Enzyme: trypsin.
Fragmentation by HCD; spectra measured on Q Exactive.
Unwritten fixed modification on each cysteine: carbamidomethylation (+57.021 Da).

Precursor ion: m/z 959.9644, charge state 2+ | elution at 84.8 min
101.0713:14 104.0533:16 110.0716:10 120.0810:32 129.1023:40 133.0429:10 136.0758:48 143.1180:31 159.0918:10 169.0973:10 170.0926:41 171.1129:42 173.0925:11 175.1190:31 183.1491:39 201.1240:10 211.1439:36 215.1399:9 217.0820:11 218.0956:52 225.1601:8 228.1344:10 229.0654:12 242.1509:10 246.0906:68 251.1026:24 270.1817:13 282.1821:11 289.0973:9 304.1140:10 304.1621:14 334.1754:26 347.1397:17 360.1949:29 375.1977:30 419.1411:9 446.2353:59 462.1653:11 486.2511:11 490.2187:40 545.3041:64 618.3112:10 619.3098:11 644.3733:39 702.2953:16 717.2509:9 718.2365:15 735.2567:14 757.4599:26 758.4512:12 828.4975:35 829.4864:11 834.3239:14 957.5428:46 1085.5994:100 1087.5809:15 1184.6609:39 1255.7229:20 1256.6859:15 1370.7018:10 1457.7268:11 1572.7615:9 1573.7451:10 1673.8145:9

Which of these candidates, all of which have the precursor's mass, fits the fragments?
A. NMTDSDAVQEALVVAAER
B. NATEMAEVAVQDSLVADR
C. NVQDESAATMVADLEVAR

A.

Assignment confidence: near certain, 99%
Fragment ions: 1085.5994 y10, 246.0906 b2, 545.3041 y5, 446.2353 y4, 218.0956 a2, 957.5428 y9, 171.1129 internal AV, 1184.6609 y11, 644.3733 y6, 828.4975 y8, 143.1180 internal AV-CO, 175.1190 y1, 375.1977 y3, 757.4599 y7, 1255.7229 y12, 347.1397 b3, 104.0533 immonium M, 718.2365 b7-NH3, 101.0713 immonium Q, 834.3239 b8, 304.1621 y2, 735.2567 b7, 270.1817 internal VVA, 229.0654 b2-NH3, 217.0820 internal TD, 462.1653 b4, 1370.7018 y13, 228.1344 internal VQ, 242.1509 internal VAA, 304.1140 internal TDS, 717.2509 b7-H2O, 1572.7615 y15, 1673.8145 y16, 419.1411 internal TDSD